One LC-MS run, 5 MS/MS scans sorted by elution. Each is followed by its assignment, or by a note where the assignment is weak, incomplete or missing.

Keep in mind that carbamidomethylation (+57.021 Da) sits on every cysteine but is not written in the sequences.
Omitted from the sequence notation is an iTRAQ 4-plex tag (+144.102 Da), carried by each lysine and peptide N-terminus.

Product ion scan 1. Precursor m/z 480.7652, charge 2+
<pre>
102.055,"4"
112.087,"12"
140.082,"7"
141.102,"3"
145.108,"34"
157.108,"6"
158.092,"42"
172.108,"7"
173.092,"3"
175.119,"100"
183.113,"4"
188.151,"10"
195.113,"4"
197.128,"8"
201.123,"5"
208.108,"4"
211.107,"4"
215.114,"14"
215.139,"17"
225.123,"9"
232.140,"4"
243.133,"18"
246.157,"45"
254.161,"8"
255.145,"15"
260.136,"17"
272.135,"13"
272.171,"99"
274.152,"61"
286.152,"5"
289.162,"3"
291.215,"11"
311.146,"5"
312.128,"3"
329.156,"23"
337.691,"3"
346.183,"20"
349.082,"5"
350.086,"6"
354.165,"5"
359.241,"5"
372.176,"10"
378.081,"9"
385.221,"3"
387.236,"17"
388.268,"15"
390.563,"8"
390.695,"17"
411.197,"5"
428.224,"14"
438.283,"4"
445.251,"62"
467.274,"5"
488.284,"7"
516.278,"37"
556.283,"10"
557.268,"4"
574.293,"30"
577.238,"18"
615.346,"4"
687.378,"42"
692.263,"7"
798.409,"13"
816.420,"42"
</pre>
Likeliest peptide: EIEVGGGR
Conf.: confident
Annotation: 102.055 is immonium E, 112.087 is immonium R-NH3, 145.108 is cleaved tag, 157.108 is y1-H2O, 158.092 is y1-NH3, 175.119 is y1, 215.114 is y2-NH3, 215.139 is internal IE-CO, 225.123 is internal IE-H2O, 232.140 is y2, 243.133 is internal IE, 246.157 is a1, 272.135 is y3-NH3, 274.152 is b1, 289.162 is y3, 329.156 is y4-NH3, 346.183 is y4, 359.241 is a2, 387.236 is b2, 428.224 is y5-NH3, 445.251 is y5, 488.284 is a3, 516.278 is b3, 556.283 is y6-H2O, 557.268 is y6-NH3, 574.293 is y6, 615.346 is b4, 687.378 is y7

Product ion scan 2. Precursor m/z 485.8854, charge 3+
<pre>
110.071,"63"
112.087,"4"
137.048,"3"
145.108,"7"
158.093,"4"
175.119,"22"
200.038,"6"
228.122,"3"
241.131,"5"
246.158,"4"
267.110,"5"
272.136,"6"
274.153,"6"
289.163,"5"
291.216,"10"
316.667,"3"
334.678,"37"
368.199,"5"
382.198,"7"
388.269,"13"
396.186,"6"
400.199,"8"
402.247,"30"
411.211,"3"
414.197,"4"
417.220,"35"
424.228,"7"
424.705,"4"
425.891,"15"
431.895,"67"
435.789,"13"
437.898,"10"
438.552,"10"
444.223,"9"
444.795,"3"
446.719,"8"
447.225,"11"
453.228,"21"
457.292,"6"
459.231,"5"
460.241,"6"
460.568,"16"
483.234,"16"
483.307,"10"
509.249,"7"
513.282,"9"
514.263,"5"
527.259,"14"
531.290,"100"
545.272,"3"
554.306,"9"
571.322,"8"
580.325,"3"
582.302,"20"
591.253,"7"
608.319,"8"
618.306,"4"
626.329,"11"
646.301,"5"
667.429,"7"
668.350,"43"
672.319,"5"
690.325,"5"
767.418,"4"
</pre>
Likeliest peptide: ETS[Phospho]M[Oxidation]VHELNR
Conf.: leaning
Runners-up: ET[Phospho]SM[Oxidation]VHELNR (doubtful)
Annotation for the first candidate: 110.071 is immonium H, 112.087 is immonium R-NH3, 145.108 is cleaved tag, 158.093 is y1-NH3, 175.119 is y1, 246.158 is a1, 267.110 is internal HE, 272.136 is y2-NH3, 274.153 is b1, 289.163 is y2, 334.678 is y5(2+), 402.247 is y3, 414.197 is b6-H3PO4(2+), 444.223 is b3-H3PO4, 453.228 is precursor-H3PO4(3+), 513.282 is y4-H2O, 514.263 is y4-NH3, 531.290 is y4, 591.253 is b4-H3PO4, 668.350 is y5, 690.325 is b5-H3PO4, 767.418 is y6

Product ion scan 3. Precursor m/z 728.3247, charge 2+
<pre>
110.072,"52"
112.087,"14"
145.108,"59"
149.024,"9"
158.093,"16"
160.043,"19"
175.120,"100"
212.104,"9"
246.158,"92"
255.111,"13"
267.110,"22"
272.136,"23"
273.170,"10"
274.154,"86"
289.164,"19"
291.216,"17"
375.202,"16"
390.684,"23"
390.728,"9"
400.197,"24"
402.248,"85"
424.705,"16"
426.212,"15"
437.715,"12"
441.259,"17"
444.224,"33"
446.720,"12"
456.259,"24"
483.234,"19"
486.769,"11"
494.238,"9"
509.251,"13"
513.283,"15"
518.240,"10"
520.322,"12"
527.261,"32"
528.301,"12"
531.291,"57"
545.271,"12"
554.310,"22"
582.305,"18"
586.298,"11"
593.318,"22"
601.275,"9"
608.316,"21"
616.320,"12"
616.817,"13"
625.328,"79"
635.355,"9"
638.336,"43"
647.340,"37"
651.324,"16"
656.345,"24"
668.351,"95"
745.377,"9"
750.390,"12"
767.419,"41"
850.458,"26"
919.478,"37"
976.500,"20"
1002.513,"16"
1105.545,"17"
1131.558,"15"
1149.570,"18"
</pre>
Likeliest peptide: ETS[Phospho]M[Oxidation]VHELNR
Conf.: fairly confident
Annotation: 110.072 is immonium H, 112.087 is immonium R-NH3, 145.108 is cleaved tag, 158.093 is y1-NH3, 175.120 is y1, 246.158 is a1, 267.110 is internal HE, 272.136 is y2-NH3, 274.154 is b1, 289.164 is y2, 375.202 is b2, 402.248 is y3, 444.224 is b3-H3PO4, 494.238 is internal HELN, 513.283 is y4-H2O, 531.291 is y4, 651.324 is y5-NH3, 668.351 is y5, 750.390 is y6-NH3, 767.419 is y6, 850.458 is y7-CH4SO

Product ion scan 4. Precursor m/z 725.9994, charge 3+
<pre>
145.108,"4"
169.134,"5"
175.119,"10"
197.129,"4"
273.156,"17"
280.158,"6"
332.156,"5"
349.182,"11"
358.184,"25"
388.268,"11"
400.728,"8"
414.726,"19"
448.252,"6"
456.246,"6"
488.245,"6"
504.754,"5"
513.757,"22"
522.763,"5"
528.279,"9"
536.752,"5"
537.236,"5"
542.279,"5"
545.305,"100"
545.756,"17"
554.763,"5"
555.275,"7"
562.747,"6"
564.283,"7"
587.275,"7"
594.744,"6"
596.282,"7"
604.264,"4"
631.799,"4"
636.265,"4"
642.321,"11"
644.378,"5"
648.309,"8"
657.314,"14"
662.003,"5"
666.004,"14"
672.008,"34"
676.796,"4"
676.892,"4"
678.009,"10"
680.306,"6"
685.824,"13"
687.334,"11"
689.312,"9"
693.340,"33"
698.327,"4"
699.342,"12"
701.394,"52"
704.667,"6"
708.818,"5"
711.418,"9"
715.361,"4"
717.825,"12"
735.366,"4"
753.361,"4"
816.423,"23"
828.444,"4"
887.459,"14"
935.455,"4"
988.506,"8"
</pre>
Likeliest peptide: GSNRSS[Phospho]LM[Oxidation]DTADGVPVSSR
Conf.: leaning
Runners-up: GSNRS[Phospho]SLM[Oxidation]DTADGVPVSSR (doubtful)
Annotation for the first candidate: 145.108 is cleaved tag, 169.134 is internal VP-CO, 175.119 is y1, 197.129 is internal VP, 273.156 is y5(2+), 280.158 is b4(2+), 332.156 is y3-NH3, 349.182 is y3, 358.184 is b6-H3PO4(2+), 414.726 is b7-H3PO4(2+), 448.252 is y4, 488.245 is b8-H3PO4(2+), 528.279 is y5-NH3, 537.236 is b8(2+), 542.279 is b4-NH3, 545.305 is y5, 545.756 is b9-H3PO4(2+), 594.744 is b9(2+), 596.282 is b10-H3PO4(2+), 631.799 is b11-H3PO4(2+), 636.265 is b10-H2O(2+), 644.378 is y6, 689.312 is b12-H3PO4(2+), 693.340 is precursor-H3PO4(3+), 701.394 is y7, 704.667 is precursor-CH4SO(3+), 715.361 is b6-H3PO4, 717.825 is b13-H3PO4(2+), 816.423 is y8, 828.444 is b7-H3PO4, 887.459 is y9, 988.506 is y10

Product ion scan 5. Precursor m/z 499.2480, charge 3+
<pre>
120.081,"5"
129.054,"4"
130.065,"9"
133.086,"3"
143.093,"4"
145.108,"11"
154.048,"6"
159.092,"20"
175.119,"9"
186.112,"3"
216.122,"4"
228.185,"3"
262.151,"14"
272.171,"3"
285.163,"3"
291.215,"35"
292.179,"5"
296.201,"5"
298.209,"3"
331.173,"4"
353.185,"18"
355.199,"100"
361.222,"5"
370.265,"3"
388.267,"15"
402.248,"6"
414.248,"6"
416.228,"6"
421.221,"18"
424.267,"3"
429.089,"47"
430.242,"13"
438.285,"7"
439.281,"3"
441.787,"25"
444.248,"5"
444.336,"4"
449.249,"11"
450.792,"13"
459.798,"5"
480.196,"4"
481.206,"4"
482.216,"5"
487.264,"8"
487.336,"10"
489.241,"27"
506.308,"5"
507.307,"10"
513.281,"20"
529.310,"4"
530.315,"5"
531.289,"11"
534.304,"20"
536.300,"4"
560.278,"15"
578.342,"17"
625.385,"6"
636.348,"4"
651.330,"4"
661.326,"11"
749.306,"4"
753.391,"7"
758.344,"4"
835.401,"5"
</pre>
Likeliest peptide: FEIWDTAGQER
Conf.: fairly confident
Annotation: 120.081 is immonium F, 145.108 is cleaved tag, 159.092 is immonium W, 175.119 is y1, 292.179 is b1, 421.221 is b2, 489.241 is y4, 506.308 is a3, 534.304 is b3, 560.278 is y5, 661.326 is y6, 758.344 is y7-H2O

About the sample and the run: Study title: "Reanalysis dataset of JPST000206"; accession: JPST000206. Species of origin: Homo sapiens. Sample conditions: strain: HCT116; material: cells; extract: IMAC phosphopeptide enrichment; itraq mix: metastatic clone (116, 117) and non-metastatic parent clone (114, 115). Digest: trypsin. Acquired on LTQ Orbitrap Velos.